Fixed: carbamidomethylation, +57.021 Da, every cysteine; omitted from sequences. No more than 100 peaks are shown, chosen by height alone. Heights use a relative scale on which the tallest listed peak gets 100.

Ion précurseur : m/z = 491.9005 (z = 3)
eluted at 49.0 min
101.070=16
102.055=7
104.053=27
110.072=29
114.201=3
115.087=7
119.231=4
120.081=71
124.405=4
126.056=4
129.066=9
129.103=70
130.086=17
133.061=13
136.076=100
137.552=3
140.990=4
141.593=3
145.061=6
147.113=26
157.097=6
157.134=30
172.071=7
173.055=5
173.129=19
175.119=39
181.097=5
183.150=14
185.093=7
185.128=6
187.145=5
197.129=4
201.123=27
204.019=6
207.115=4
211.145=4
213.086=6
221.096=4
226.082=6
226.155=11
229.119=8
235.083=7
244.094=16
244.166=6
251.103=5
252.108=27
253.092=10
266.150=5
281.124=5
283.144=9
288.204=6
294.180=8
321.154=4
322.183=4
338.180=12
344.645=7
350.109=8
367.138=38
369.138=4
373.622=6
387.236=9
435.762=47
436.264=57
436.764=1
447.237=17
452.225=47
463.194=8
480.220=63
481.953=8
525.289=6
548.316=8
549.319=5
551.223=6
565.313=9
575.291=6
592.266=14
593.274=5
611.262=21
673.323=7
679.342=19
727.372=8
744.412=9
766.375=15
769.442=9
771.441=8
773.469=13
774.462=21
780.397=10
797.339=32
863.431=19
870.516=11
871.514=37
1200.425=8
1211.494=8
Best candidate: NHDIMPSNINYR
Confidence in the match: 99%
Other candidates: none in contention
Formula: C62H96N20O20S | Mass error: -2.3 ppm | Intensity explained: 35% | Bonds covered: 10 of 11 | Observed mass: 1472.680 Da
Peak annotations: imm. M at 104.05 | imm. H at 110.07 | imm. Y at 136.08 | y1 at 175.12 | b2-NH3 at 235.08 | b2 at 252.11 | y2-NH3 at 321.15 | y2 at 338.18 | b3-NH3 at 350.11 | b3 at 367.14 | y3 at 452.23 | b4-NH3 at 463.19 | b4 at 480.22 | y4 at 565.31 | b5 at 611.26 | y5 at 679.34 | y6 at 766.38 | y7 at 863.43

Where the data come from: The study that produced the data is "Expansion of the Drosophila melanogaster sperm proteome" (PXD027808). Sample organism: Drosophila melanogaster. Sample conditions: strain: w1118; material: sperm from seminal vesicles; time: 7 days old; medium: cornmeal medium. The protease here was trypsin. Spectra were acquired on Q Exactive.